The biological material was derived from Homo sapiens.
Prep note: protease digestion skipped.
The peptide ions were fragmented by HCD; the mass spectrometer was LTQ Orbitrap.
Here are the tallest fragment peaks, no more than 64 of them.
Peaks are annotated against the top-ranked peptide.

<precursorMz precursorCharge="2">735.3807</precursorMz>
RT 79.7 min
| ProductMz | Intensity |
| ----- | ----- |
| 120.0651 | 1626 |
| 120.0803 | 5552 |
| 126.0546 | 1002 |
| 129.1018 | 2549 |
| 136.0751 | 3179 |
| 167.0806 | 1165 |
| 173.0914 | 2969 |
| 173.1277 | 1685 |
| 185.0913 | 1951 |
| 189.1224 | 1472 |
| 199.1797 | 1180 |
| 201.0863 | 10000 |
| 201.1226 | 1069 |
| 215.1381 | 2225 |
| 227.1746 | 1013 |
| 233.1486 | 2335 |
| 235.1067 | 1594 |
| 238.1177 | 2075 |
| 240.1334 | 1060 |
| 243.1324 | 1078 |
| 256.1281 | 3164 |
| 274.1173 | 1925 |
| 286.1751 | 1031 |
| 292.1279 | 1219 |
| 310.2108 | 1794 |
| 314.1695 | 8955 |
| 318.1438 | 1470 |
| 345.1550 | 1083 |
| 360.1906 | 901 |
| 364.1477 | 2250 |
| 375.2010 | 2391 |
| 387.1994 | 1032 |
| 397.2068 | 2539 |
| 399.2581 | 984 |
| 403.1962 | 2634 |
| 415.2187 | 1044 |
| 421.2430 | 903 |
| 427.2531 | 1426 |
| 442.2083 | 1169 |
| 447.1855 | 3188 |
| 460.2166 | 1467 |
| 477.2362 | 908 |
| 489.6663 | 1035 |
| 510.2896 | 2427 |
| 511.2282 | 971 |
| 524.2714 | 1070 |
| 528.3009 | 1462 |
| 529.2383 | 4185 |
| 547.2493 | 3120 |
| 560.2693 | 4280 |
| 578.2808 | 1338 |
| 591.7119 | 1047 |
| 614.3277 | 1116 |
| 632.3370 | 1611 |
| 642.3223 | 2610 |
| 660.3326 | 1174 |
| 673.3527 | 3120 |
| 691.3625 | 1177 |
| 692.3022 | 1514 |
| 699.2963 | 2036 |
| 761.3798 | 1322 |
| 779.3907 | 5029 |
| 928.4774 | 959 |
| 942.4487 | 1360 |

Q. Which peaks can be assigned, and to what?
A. y1 = 120.07, immonium F = 120.08, immonium Y = 136.08, int(PS-18) = 167.08, a2 = 173.09, int(SI-28) = 173.13, int(PS) = 185.09, int(IL-28) = 199.18, b2 = 201.09, int(SI) = 201.12, y2-18 = 215.14, int(IL) = 227.17, y2 = 233.15, int(PSA-18) = 238.12, int(EI) = 243.13, int(PSA) = 256.13, int(FGS-18) = 274.12, a3 = 286.18, int(FGS) = 292.13, b3 = 314.17, a4 = 399.26, int(PSAF) = 403.20, b4 = 427.25, int(PSAFG) = 460.22, b5-18 = 510.29, y5 = 524.27, b5 = 528.30, int(PSAFGS) = 547.25, b6-18 = 673.35, b6 = 691.36, y8-18 = 761.38, y8 = 779.39, b9-18 = 928.48, y9 = 942.45

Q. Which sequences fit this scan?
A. AEILTYPSAFGSIT - very high

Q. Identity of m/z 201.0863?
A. m/z 201.0863 is labelled b2, which refers to the first 2 residues (AE), charge 1+.